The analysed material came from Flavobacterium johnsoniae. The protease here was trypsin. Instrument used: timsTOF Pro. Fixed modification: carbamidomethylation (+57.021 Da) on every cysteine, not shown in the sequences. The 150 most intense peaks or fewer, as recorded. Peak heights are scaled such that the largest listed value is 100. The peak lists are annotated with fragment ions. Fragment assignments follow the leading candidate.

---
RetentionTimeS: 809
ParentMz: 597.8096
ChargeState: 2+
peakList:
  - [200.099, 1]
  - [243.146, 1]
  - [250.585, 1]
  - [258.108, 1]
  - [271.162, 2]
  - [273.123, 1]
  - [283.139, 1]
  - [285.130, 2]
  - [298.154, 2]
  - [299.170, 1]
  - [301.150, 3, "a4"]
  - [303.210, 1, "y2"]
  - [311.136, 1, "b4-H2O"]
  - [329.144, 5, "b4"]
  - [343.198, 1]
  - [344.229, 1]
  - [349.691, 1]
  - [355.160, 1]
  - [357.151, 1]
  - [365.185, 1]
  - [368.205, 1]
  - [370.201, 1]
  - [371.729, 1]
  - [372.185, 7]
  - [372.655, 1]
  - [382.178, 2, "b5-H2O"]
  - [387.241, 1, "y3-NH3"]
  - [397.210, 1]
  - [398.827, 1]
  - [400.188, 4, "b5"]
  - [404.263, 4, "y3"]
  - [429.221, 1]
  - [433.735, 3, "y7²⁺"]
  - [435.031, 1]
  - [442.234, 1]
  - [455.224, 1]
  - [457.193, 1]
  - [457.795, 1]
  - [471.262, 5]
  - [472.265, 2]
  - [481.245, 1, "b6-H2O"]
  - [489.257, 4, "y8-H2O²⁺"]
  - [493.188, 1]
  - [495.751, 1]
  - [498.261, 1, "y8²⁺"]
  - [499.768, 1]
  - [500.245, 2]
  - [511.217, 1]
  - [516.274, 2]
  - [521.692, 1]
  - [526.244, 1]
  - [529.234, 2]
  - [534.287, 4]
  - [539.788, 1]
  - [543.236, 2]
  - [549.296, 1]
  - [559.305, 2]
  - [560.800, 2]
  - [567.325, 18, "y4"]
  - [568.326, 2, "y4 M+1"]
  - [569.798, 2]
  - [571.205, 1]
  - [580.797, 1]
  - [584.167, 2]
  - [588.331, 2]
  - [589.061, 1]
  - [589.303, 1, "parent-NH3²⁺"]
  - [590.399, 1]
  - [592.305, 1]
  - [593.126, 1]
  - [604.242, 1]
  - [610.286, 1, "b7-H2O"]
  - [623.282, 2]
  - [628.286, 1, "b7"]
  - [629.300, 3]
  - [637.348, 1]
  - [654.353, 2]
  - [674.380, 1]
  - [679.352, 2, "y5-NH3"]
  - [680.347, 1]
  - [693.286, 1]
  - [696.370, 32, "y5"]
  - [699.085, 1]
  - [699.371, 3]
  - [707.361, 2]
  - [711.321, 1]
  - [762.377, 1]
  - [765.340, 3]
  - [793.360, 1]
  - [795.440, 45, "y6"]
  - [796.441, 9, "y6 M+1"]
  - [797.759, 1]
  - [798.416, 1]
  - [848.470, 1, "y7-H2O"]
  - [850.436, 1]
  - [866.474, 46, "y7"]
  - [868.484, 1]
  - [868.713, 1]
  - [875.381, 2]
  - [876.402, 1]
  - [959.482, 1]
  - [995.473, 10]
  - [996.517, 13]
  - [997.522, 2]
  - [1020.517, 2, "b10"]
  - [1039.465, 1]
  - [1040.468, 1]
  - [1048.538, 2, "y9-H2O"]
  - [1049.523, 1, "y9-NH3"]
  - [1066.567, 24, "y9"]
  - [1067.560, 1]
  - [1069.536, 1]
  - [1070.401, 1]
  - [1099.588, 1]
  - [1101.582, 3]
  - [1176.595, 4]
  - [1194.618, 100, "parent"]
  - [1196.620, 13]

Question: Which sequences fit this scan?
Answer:
1. GAAEAVEYTKR (99%)

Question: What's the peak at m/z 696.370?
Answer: For m/z 696.370, the assignment is y5: the last 5 residues (EYTKR), charge 1+.